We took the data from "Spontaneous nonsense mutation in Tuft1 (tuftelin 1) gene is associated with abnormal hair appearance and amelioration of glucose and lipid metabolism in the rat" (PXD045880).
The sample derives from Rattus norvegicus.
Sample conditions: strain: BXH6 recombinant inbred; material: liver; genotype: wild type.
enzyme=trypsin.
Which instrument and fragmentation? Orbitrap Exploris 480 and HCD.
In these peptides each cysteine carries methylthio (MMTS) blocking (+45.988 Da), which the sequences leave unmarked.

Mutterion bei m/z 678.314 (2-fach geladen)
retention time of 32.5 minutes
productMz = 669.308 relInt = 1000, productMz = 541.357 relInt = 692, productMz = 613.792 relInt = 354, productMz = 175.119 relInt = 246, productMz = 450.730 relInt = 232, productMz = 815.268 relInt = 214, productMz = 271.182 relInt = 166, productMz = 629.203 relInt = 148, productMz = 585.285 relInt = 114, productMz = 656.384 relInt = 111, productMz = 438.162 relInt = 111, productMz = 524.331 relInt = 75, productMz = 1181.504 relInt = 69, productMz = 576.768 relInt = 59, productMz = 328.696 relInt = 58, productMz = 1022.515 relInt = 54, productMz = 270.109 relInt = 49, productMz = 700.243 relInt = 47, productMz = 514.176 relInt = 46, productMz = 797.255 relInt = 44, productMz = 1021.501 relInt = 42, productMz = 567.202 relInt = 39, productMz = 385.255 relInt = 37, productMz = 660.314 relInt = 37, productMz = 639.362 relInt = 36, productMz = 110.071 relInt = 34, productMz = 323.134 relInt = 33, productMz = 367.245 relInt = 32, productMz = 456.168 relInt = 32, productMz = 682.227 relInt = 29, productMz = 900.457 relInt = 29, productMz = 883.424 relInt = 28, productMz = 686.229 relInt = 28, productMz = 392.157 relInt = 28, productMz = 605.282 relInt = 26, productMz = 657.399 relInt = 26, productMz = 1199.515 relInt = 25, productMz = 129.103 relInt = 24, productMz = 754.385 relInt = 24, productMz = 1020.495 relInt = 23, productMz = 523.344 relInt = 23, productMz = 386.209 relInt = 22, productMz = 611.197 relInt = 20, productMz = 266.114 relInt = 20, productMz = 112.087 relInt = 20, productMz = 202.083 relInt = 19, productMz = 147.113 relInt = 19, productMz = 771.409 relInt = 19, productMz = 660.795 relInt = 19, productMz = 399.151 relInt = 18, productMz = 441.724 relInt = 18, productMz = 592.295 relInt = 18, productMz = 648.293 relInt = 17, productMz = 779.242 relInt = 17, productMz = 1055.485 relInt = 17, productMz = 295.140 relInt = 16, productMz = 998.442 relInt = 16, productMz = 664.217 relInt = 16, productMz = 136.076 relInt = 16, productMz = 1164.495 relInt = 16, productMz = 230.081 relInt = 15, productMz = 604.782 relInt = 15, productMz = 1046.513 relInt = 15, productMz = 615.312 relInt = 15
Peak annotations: 175.119 [y1 +R], 541.357 [y4 +PLR], 656.384 [y5 +D], 771.409 [y6 +D], 386.209 [y6^2+], 900.457 [y7 +E], 450.730 [y7^2+], 585.285 [y10^2+ +PGD], 613.792 [y11^2+ +G], 456.168 [b5], 700.243 [b7 +ED], 815.268 [b8 +D], 1181.504 [b11 +PLR], 523.344 [y4-18], 524.331 [y4-17], 639.362 [y5-17], 754.385 [y6-17], 883.424 [y7-17], 441.724 [y7-18^2+], 576.768 [y10-17^2+], 604.782 [y11-18^2+], 605.282 [y11-17^2+], 266.114 [b3-18], 323.134 [b4-18], 438.162 [b5-18], 567.202 [b6-18], 682.227 [b7-18], 797.255 [b8-18], 669.308 [parent-18^2+], 270.109 [int PGD], 367.245 [int PLR], 399.151 [int PGDE], 514.176 [int PGDED], 629.203 [int PGDEDD], 112.087 [immonium R-17]
Hits: {"EGPGDEDDPLRR": 0.99}
Mods: none | Chemical formula: C54H86N18O23 | Calculated monoisotopic mass: 1354.6113 Da | Backbone bonds with an ion: 7 of 11 | Observed mass: 1354.613 Da